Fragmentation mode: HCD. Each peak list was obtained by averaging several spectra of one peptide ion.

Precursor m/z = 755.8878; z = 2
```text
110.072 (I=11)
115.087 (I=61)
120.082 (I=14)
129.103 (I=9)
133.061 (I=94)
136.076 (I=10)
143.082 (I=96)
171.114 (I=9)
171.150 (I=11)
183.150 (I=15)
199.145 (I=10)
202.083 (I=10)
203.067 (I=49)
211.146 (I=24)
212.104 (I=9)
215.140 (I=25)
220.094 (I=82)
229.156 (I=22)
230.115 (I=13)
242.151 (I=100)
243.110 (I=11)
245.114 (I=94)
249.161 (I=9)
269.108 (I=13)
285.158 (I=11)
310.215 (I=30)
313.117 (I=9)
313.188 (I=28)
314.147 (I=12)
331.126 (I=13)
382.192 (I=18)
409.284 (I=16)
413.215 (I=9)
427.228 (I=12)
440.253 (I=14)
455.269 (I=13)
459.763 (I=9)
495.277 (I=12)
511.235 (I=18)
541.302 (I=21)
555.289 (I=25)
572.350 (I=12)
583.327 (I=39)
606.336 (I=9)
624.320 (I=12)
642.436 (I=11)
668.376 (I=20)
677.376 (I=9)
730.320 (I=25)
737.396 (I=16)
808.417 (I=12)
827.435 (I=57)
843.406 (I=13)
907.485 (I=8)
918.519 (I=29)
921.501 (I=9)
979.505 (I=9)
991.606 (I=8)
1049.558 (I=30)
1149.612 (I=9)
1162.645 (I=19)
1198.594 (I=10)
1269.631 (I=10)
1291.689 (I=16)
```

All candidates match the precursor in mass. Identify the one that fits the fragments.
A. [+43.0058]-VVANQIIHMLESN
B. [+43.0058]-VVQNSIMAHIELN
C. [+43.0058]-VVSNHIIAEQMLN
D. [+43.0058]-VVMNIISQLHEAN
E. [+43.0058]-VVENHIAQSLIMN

The peptide is [+43.0058]-VVANQIIHMLESN (A). How many b and y ions match? 17 for A, 5 for B, 4 for C, 4 for D and 5 for E.

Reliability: almost certain
Interpreted peaks:
y1 133.061
y2 220.094
y6 730.320
y7 843.406
y10 1198.594
y11 1269.631
b1 143.082
b2 242.151
b3 313.188
b4 427.228
b5 555.289
b6 668.376
b8 918.519
b8++ 459.763
b9 1049.558
b10 1162.645
b11 1291.689
y2-H2O 202.083
y2-NH3 203.067
y3-H2O 331.126
a1 115.087
int. VA 171.114
int. NQ 243.110
int. HM 269.108
int. VAN 285.158
int. ANQ 314.147
int. IHM 382.192
int. VANQ 413.215
int. IIHM 495.277
int. HMLE 511.235
immonium H 110.072